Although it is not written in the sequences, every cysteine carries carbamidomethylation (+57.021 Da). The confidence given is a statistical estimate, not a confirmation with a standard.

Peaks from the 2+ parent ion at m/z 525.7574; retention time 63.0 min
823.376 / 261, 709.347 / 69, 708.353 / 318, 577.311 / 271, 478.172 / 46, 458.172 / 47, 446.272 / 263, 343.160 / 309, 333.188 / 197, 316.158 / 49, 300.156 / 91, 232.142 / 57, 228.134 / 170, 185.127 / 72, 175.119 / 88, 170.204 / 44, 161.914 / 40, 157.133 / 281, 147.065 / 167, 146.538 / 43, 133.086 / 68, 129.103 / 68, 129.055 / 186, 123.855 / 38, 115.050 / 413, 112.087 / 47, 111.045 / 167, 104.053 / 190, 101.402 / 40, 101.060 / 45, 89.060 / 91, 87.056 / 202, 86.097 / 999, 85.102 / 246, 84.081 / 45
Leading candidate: [Carbamyl]-ALDMMLTGR (0.99)
Modifications: carbamylation on the N-terminus; Theoretical neutral mass: 1049.4998 Da; Source protein: Trifunctional enzyme subunit alpha, mitochondrial (HADHA, P40939); Taxon: Homo sapiens; Residues whose order the peaks leave open: none
Peak identities:
imm L/I 86.097
a1 87.056
imm M 104.053
imm R-NH3 112.087
b1 115.050
y1 175.119
b2 228.134
y2 232.142
y3-NH3 316.158
y3 333.188
b3 343.160
y4 446.272
y5 577.311
y6 708.353
y7 823.376

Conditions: Sample: Homo sapiens. The sample: material: lung tissue; clinical group: lung squamous cell carcinoma tumor; method: label-free LC-MS/MS, Q Exactive, basic reversed-phase fractionation; fraction: bRPLC fraction 12. The fragmentation method was HCD.